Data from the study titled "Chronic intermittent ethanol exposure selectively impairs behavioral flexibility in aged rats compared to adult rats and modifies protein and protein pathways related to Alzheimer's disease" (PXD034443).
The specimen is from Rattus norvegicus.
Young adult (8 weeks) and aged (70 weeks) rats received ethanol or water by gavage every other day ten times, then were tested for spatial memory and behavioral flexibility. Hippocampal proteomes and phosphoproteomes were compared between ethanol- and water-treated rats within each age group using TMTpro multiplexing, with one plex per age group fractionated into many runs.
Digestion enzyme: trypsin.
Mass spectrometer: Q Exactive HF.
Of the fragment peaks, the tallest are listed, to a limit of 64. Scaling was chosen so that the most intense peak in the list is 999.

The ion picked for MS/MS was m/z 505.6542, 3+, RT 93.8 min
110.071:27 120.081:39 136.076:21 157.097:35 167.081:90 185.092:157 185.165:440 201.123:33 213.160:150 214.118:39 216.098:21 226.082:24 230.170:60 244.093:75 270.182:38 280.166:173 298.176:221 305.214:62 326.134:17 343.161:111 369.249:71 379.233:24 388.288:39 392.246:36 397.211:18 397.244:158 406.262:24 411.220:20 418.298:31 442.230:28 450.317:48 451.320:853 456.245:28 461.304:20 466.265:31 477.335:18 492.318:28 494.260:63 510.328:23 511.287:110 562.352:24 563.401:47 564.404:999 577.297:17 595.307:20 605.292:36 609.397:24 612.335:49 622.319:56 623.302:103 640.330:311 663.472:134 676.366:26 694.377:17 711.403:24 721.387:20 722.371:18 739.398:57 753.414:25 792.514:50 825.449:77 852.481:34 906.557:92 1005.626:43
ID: VLPSIVNEVLK[+304.2071]
Estimated confidence: 0.99
Modifications: a TMTpro tag on K11
Chemical formula: C64[13C]7H124N14[15N]2O19
Error: +0.2 ppm
Bonds covered: 8 of 10
Source protein: Prohibitin-2 (Phb2, Q5XIH7)
Protein positions: 132-142
Order taken from the database: V1-L2, P3-S4
Fragment ions:
PS-CO internal: 157.097
PS-H2O internal: 167.081
PS internal: 185.092
a(2): 185.165
SI internal: 201.123
b(2): 213.160
VN internal: 214.118
NE-CO internal: 216.098
NE-H2O internal: 226.082
NE internal: 244.093
LPS-H2O internal: 280.166
LPS internal: 298.176
cleaved tag: 305.214
VNE internal: 343.161
a(4): 369.249
b(4)-H2O: 379.233
b(4): 397.244
VNEV internal: 442.230
y(1): 451.320
IVNE internal: 456.245
b(5)-H2O: 492.318
b(5): 510.328
PSIVN internal: 511.287
y(2): 564.404
b(6): 609.397
PSIVNE internal: 640.330
y(3): 663.472
y(4): 792.514
b(8): 852.481
y(5): 906.557
y(6): 1005.626